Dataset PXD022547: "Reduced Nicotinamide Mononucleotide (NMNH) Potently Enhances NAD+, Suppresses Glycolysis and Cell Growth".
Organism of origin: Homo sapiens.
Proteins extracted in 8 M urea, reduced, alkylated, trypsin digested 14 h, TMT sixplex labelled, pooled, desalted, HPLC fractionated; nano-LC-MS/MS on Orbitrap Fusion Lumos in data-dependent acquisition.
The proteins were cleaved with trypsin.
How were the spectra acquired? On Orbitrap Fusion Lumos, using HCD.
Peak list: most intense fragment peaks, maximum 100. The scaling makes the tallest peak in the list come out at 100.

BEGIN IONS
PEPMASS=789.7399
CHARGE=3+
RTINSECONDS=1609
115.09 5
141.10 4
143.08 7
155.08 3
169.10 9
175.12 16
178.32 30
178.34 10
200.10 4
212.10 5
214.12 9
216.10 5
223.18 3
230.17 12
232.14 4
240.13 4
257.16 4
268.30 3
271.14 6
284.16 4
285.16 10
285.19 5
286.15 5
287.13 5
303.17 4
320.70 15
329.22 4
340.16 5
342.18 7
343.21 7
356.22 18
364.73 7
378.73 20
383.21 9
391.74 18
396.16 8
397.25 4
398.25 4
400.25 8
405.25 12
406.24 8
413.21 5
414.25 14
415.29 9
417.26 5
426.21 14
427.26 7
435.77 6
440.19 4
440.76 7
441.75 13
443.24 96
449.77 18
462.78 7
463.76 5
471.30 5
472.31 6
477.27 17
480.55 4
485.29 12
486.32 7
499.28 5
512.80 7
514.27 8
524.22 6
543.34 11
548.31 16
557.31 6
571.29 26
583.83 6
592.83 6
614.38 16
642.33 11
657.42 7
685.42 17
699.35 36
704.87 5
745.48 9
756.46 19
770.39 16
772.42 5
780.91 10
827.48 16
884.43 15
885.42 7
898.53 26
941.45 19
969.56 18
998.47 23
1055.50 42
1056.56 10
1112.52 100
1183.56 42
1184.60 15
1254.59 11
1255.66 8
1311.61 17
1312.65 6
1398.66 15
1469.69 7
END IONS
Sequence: GK(+229.16)GAAAAAAASGAAGGGGGGAGAGAPGGGR
Reliability: leaning, 80%
Alternative assignments: K(+229.16)GGAAAAAAASGAAGGGGGGAGAGAPGGGR (doubtful, 15%)
The peaks leave doubt about the order of one residue pair.
Fragment annotation, assuming the first: int(AA-CO) = 115.09; int(AP-CO) = 141.10; int(AA) = 143.08; int(PG) = 155.08; int(AP) = 169.10; y1 = 175.12; int(GAA) = 200.10; int(PGG) = 212.10; int(AAA) = 214.12; int(ASG) = 216.10; intact tag = 230.17; y2 = 232.14; int(GAAA) = 271.14; int(AAAA) = 285.16; y7++ = 286.15; b6++ = 343.21; b7++ = 378.73; b8-H2O++ = 405.25; b8++ = 414.25; b2 = 415.29; y5-NH3 = 426.21; b9-H2O++ = 440.76; y5 = 443.24; b9++ = 449.77; b3 = 472.31; b10++ = 485.29; int(K(+229.16)GA) = 486.32; y6 = 514.27; b4 = 543.34; b12-H2O++ = 548.31; b12++ = 557.31; y7 = 571.29; b13-H2O++ = 583.83; b13++ = 592.83; b5 = 614.38; y8 = 642.33; a6 = 657.42; b6 = 685.42; y9 = 699.35; b7 = 756.46; y10 = 770.39; y12 = 884.43; b9 = 898.53; y13 = 941.45; b10 = 969.56; y14 = 998.47; y15 = 1055.50; y16 = 1112.52; y17 = 1183.56; y18 = 1254.59; y19 = 1311.61; y20 = 1398.66; y21 = 1469.69